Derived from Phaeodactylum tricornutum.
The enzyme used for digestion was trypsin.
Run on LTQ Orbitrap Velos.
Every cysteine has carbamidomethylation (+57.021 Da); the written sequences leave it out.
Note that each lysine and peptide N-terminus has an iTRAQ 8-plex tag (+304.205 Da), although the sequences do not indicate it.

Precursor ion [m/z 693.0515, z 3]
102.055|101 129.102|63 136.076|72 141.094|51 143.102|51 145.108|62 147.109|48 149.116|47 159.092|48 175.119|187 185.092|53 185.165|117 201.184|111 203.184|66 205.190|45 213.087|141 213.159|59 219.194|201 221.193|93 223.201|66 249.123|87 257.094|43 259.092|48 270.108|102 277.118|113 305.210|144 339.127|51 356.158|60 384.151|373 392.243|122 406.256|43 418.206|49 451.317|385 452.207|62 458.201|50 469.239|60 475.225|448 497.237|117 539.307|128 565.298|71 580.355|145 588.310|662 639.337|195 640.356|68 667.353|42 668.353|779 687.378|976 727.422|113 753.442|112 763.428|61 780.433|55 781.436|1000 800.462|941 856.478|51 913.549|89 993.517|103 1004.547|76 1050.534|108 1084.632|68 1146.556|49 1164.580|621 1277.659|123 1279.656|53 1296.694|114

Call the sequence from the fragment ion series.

Neutral mass 2076.133 Da (precursor m/z 693.0515, 3+).

y ions in order from the C-terminus, measured from water plus a proton (19.018):
y1 175.119: +156.101 = R
y3 418.206: +243.087 = a mass that would fit D + Q, or E + N, or G + W
y4 475.225: +57.019 = G
y5 588.310: +113.085 = L/I
y6 687.378: +99.068 = V
y7 800.462: +113.084 = L/I
y8 913.549: +113.087 = L/I
y(n) 1296.694: +383.145 = a gap, left open
Delta mass, final y ion to intact peptide (MH+): 780.45 = a gap, left open

The b ions, taken from the N-terminus, build up from a proton (1.007):
b1 392.243: +391.236 = S with the terminal +304.21
b2 539.307: +147.064 = F
b3 668.353: +129.046 = E
b4 781.436: +113.083 = L/I
b6 993.517: +212.081 = a mass that would fit D + P
b7 1050.534: +57.017 = G
b8 1164.580: +114.046 = N
b9 1277.659: +113.079 = L/I

Partial sequence: SFEL(212.081 Da)GNLLVLG(243.087 Da)R. L stands for leucine or isoleucine, which have the same mass.

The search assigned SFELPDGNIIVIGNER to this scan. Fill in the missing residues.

212.081 Da is PD, whose residues add up to 212.080.
243.087 Da is NE, whose residues add up to 243.086.
The peptide's calculated mass is 2076.116 Da.

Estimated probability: 90%
Peak labels:
y1	175.119
y3	418.206
y4	475.225
y5	588.310
y6	687.378
y7	800.462
y8	913.549
y12	1296.694
b1	392.243
b2	539.307
b3	668.353
b4	781.436
b6	993.517
b7	1050.534
b8	1164.580
b9	1277.659
y4-17	458.201
y12-17	1279.656
b4-18	763.428
b8-18	1146.556
a3	640.356
a4	753.442
int(PD-28)	185.092
int(IV-28)	185.165
int(PD)	213.087
int(IV)	213.159
int(FE-28)	249.123
int(PDG)	270.108
int(FE)	277.118
int(PDGN)	384.151
int(PDGNI)	497.237
imm(E)	102.055
cleaved tag	305.210